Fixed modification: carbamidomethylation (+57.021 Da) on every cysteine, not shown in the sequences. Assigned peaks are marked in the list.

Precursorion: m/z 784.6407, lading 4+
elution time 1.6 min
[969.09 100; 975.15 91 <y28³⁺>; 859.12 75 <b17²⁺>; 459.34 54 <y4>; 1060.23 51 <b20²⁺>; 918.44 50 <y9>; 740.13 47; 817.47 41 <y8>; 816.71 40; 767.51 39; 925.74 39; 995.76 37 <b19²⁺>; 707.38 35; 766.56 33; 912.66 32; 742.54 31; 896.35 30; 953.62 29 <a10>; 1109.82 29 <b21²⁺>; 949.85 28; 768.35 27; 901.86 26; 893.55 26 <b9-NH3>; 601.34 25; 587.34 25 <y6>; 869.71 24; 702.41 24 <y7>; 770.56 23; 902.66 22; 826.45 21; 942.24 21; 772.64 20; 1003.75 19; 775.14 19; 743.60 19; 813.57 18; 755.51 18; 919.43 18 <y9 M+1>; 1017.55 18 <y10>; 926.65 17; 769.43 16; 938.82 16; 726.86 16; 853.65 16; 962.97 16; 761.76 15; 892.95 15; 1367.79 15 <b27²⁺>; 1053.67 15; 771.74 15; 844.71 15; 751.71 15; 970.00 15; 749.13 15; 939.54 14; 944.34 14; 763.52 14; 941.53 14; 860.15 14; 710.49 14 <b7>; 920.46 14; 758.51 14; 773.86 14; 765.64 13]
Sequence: NVVGNLILSAEHQGGNICIEVTDDGAGLNR
Conf.: firm
Mods: only the fixed ones
Molecular formula: C130H215N41O47S
Calculated mass: 3134.5415 Da
Bond coverage: 11 of 29
Stretches of unproven order: N1-V2, V3-I7, L8-I17, C18-I19, G25-A26, L28-R30

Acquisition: Digested with trypsin. Spectrometer: LTQ Orbitrap Velos. Fragments were measured at unit resolution, so match them within 0.5 m/z.